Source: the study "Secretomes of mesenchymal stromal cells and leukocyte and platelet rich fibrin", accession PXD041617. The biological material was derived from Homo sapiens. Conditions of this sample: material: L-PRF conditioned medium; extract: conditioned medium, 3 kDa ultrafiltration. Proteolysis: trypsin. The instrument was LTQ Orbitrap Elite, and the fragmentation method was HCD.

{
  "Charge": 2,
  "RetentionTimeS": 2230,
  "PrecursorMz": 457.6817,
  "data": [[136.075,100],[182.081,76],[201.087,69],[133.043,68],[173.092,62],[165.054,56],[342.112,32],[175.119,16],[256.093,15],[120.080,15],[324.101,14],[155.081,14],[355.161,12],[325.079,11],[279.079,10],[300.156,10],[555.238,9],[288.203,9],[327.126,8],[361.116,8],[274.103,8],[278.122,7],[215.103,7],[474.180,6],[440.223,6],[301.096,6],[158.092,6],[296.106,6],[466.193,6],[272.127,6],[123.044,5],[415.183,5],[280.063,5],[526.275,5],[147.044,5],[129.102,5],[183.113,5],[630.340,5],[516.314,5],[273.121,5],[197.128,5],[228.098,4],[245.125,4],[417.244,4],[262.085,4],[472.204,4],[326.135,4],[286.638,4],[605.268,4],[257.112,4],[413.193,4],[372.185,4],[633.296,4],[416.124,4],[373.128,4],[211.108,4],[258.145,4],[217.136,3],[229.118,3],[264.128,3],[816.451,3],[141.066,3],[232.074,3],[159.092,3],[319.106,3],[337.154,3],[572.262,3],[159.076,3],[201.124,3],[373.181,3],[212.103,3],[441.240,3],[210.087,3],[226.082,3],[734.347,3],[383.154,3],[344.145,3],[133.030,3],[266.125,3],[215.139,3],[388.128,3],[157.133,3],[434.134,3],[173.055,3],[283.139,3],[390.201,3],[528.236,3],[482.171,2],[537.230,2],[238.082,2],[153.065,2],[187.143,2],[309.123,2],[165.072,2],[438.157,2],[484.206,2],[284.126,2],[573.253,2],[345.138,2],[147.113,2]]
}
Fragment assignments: y1 (182.081), y2 (342.112), b2 (201.087), b3 (300.156), b4 (415.183), b5 (472.204), b6 (573.253), y2-H2O (324.101), y4-H2O (482.171), b6-H2O (555.238), a2 (173.092), GT-H2O internal (141.066), GT internal (159.076), DG internal (173.055), EV-CO internal (201.124), EV-H2O internal (211.108), VD internal (215.103), EV internal (229.118), DGT-H2O internal (256.093), TC[Carbamidomethyl] internal (262.085), DGT internal (274.103), GTC[Carbamidomethyl]-H2O internal (301.096), GTC[Carbamidomethyl] internal (319.106), EVD-H2O internal (326.135), EVD internal (344.145), DGTC[Carbamidomethyl] internal (434.134), imm(C(cam)) (133.043), imm(Y) (136.075)
Putative peptide: AEVDGTC[Carbamidomethyl]Y
Conf.: confident
Competing matches: none close
Modified residues: carbamidomethylation on C7
Mass error: +0.1 ppm
Matched intensity: 58%
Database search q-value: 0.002
Protein: Isoform 1 of Immunoglobulin heavy constant alpha 1 (IGHA1, P01876-1)
Neutral mass: 913.349 Da
Termini: one end was not made by the enzyme